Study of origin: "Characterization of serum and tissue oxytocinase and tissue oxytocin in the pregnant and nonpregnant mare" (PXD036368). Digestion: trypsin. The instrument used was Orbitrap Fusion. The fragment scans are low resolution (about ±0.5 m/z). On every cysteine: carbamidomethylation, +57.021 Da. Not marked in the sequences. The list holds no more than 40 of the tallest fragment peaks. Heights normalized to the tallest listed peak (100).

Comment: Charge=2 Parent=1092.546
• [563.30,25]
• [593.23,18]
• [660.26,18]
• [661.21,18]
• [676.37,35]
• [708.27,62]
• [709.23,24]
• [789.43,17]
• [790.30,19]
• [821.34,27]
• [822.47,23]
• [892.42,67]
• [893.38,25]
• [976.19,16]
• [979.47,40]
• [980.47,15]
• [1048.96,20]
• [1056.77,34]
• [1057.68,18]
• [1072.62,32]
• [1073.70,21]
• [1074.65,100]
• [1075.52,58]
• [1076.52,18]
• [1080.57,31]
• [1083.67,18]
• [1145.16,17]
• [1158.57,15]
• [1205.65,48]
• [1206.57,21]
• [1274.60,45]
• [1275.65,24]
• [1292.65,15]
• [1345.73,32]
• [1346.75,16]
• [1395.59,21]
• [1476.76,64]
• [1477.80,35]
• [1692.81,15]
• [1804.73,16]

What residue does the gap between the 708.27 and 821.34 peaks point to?
That is a gap of 113.07, so it matches leucine or isoleucine (L/I) (residue mass 113.08).

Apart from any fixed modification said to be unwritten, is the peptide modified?
Yes, this peptide carries cyclisation to pyroglutamate on the N-terminus.

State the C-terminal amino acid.
The residue is lysine (K).

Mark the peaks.
593.23 y5, 708.27 y6, 821.34 y7, 892.42 y8, 979.47 y9, 1080.57 y10, 1395.59 y13, 563.30 b5, 676.37 b6, 789.43 b7, 1205.65 b11, 1292.65 b12, 1476.76 b14, 1692.81 b16, 1274.60 b12-H2O, 1345.73 b13-H2O, 1083.67 parent-H2O(2+), 709.23 y6 M+1, 893.38 y8 M+1, 980.47 y9 M+1, 1206.57 b11 M+1, 1346.75 b13-H2O M+1, 1477.80 b14 M+1

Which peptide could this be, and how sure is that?
- [-17.0265]-QPQILLLDEATSALDTESEK, very strong

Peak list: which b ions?
b5, b6, b7, b11, b12, b14 and b16.

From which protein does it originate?
ATP binding cassette subfamily B member 1 (ABCB1, A0A3Q2KSZ8), residues 1189 to 1208 (other genes whose proteins hold it: 1).

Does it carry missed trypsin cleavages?
Zero missed sites.

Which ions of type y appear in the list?
y5, y6, y7, y8, y9, y10 and y13.